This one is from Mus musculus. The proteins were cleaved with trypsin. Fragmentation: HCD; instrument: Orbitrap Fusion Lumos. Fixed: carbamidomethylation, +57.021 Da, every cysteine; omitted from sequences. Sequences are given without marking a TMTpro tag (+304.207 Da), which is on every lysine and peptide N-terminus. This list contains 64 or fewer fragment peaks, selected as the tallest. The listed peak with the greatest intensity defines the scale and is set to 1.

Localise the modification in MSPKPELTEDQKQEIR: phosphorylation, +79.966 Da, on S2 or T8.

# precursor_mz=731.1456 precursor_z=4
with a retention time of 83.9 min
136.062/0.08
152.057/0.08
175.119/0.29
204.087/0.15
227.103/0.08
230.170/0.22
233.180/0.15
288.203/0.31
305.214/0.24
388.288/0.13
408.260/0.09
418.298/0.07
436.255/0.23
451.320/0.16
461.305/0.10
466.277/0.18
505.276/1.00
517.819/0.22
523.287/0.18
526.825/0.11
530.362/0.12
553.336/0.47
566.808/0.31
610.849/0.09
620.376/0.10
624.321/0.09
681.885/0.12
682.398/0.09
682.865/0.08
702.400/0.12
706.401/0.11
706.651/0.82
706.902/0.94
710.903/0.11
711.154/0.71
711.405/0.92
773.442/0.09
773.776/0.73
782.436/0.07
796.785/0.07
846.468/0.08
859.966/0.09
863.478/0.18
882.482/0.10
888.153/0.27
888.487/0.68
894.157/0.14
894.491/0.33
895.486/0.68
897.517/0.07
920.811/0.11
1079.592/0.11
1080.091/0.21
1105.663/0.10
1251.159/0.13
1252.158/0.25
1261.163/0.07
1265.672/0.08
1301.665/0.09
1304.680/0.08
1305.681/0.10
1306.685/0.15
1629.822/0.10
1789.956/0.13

The site is S2, that is, MS[+79.9663]PKPELTEDQKQEIR. The signal assigned to b4^2 at 566.808, y14^3 at 773.776 and y12^2 at 895.486 is compatible with S2 and not with T8.

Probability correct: 99%
Peak assignments: y1 (175.12) | y2 (288.20) | whole tag (305.21) | a1 (408.26) | b1 (436.26) | b2-H3PO4 (505.28) | b4-H3PO4^2 (517.82) | y6^2 (553.34) | b4^2 (566.81) | y7^2 (610.85) | precursor-H3PO4^4 (706.65) | precursor-H3PO4^4 iso1 (706.90) | y14^3 (773.78) | y10^2 (782.44) | b10-H3PO4^2 (859.97) | y12^2 (895.49) | y6 (1105.66) | y12 (1789.96)